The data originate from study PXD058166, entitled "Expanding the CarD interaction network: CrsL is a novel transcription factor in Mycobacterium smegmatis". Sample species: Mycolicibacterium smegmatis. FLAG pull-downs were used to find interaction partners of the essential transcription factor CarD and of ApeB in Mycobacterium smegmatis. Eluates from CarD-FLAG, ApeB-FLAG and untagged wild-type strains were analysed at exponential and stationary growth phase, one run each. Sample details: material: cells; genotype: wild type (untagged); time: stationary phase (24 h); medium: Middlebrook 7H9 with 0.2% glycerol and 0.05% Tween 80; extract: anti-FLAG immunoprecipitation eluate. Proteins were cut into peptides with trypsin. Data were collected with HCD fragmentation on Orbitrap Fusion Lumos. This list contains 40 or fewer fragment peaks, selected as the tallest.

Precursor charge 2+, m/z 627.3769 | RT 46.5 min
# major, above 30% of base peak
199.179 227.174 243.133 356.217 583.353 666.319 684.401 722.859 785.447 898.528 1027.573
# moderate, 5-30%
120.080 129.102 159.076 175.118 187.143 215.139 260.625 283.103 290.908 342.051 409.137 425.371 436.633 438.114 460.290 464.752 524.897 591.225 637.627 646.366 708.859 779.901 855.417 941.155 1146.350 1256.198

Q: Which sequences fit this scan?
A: LLELTTPTPLR
Assignment confidence: 99%
Competing matches: n/a

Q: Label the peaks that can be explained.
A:
m/z 175.12: y1
m/z 583.35: y5
m/z 684.40: y6
m/z 785.45: y7
m/z 898.53: y8
m/z 1027.57: y9
m/z 227.17: b2
m/z 356.22: b3
m/z 199.18: a2
m/z 187.14: int(LT-CO)
m/z 215.14: int(LT)
m/z 243.13: int(LE)

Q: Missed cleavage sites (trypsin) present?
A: No.

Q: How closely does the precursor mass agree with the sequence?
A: The error is +0.1 ppm, given a calculated m/z of 627.3768.